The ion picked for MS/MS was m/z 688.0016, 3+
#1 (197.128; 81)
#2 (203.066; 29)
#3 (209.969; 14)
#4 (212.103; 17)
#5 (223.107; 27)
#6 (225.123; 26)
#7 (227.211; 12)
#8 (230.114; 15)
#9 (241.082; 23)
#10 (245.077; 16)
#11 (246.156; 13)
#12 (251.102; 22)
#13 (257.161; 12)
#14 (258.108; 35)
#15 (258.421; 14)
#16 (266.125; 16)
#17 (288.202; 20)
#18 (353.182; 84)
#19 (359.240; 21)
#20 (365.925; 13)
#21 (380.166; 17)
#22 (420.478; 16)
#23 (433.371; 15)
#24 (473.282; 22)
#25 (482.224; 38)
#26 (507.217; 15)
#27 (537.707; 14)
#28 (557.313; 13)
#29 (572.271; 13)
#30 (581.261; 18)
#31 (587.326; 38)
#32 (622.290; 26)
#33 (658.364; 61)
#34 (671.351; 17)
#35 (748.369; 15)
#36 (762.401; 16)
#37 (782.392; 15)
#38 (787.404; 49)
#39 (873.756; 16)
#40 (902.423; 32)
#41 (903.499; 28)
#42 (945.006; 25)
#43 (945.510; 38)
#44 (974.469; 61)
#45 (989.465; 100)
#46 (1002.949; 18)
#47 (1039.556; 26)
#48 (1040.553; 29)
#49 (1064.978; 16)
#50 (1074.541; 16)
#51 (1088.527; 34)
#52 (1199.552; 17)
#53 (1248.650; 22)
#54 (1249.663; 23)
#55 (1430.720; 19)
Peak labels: 989.47 -> y(9) | 353.18 -> b(3) | 197.13 -> a(2) | 974.47 -> b(8) | 658.36 -> y(6) | 787.40 -> y(7) | 482.22 -> b(4) | 587.33 -> y(5) | 258.11 -> QE internal | 1088.53 -> y(10) | 902.42 -> y(8) | 203.07 -> SD internal | 225.12 -> b(2) | 473.28 -> y(4) | 359.24 -> y(3) | 380.17 -> NHQ internal | 245.08 -> DE internal | 266.13 -> HQ internal | 230.11 -> QE-CO internal | 572.27 -> b(10)-NH3++ | 246.16 -> y(2)
Candidate sequences: {"(-17.03)-QLQELNHQVSDEANNLAR": 0.99}
Precursor error: -2.2 ppm; Matched intensity: 55%; Source protein: DNA recombination protein RmuC (CT1149, Q8KDA5); Residues: 157-174; Neutral mass: 2060.983 Da; Residues the ladder does not order: Q1-L2, L5-Q8, A17-R18

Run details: Sampled organism(s): Chlorobaculum tepidum TLS. The sample: material: whole cell lysate; time: 40 hours post incubation. Digest: trypsin. Tandem mass spectra were obtained by HCD.